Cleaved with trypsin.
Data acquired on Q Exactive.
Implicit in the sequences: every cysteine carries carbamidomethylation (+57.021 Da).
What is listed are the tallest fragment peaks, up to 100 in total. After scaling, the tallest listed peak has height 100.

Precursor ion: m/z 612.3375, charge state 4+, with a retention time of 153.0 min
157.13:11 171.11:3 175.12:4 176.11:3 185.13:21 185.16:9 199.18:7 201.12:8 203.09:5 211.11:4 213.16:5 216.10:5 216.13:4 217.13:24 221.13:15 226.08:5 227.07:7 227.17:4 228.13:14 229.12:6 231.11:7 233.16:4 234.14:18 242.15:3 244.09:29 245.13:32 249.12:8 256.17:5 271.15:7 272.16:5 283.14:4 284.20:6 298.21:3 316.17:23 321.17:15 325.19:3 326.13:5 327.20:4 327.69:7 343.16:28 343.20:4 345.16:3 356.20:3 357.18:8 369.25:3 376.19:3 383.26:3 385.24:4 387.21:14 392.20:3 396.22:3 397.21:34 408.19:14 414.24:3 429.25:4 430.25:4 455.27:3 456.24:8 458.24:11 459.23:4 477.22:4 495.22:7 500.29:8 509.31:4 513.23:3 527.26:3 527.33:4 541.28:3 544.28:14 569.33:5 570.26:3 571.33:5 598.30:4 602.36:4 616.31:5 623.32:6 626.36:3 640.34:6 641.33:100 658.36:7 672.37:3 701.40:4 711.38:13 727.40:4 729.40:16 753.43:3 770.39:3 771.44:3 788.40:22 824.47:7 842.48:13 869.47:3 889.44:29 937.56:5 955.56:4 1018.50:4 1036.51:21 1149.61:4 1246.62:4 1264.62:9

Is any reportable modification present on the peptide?
No modification to report.

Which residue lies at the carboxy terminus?
Lysine, K.

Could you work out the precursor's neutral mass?
Neutral mass = 4 × (m/z − 1.00728) = 2445.321 Da.

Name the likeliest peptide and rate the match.
- IAMLAATGLIVQDLFTFPFYSK	99%

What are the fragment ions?
a2 157.13
int. GL 171.11
b2 185.13
int. IV-CO 185.16
int. LI-CO 199.18
int. DL-CO 201.12
int. AM 203.09
int. IV 213.16
int. QD-CO 216.10
y2-H2O 216.13
int. FP-CO 217.13
int. FT-CO 221.13
int. LI 227.17
int. VQ 228.13
int. DL 229.12
int. FT-H2O 231.11
y2 234.14
int. QD 244.09
int. FP 245.13
int. FT 249.12
int. LAA 256.17
int. TGL 272.16
int. GLI 284.20
b3 316.17
y5(2+) 321.17
int. VQD 343.16
int. ATGL 343.20
int. QDL 357.18
int. DLF 376.19
int. GLIV 383.26
int. TGLI 385.24
int. AMLA 387.21
int. FPF 392.20
y3 397.21
int. PFY 408.19
b4 429.25
int. PFYS 495.22
b5 500.29
y4 544.28
b6 571.33
y5-H2O 623.32
y5 641.33
b7 672.37
b8-H2O 711.38
b8 729.40
y6-H2O 770.39
y6 788.40
b9-H2O 824.47
b9 842.48
y7 889.44
b10-H2O 937.56
b10 955.56
y8-H2O 1018.50
y8 1036.51
y10-H2O 1246.62
y10 1264.62

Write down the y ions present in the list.
y2, y3, y4, y5, y6, y7, y8 and y10.

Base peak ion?
The m/z 641.33 peak is y5, meaning the last 5 residues (PFYSK), charge 1+.

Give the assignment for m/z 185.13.
m/z 185.13 is identified as b2, representing the first 2 residues (IA), charge 1+.